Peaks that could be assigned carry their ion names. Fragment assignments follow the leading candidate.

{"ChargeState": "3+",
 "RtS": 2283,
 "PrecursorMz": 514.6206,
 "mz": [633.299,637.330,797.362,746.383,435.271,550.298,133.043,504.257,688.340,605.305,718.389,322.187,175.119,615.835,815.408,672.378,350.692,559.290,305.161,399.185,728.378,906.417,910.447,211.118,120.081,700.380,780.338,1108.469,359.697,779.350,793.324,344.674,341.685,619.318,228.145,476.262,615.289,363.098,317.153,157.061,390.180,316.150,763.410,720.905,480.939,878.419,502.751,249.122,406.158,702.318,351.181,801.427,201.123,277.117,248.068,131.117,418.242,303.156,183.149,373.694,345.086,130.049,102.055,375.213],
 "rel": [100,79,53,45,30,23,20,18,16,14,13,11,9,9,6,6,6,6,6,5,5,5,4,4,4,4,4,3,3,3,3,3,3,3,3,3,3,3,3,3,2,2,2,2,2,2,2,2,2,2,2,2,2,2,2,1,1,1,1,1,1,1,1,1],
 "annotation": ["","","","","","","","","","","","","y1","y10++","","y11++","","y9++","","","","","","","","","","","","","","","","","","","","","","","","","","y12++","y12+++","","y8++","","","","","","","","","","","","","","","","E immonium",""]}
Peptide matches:
1. TPLLLMLGQEDRR - 0.90
Formula: C66H116N20O20S
Monoisotopic mass: 1540.8395 Da
Explained intensity: 6%
Source protein: Acylamino-acid-releasing enzyme (APEH, P13798)
Species: Homo sapiens

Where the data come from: The sample derives from Homo sapiens. Sample details: strain: HEK293T; material: cell lysate immunoprecipitate; genotype: Flag-DCLK1 overexpression; extract: co-immunoprecipitation. For digestion, trypsin was used. Note that the data were acquired on Q Exactive Plus with HCD fragmentation.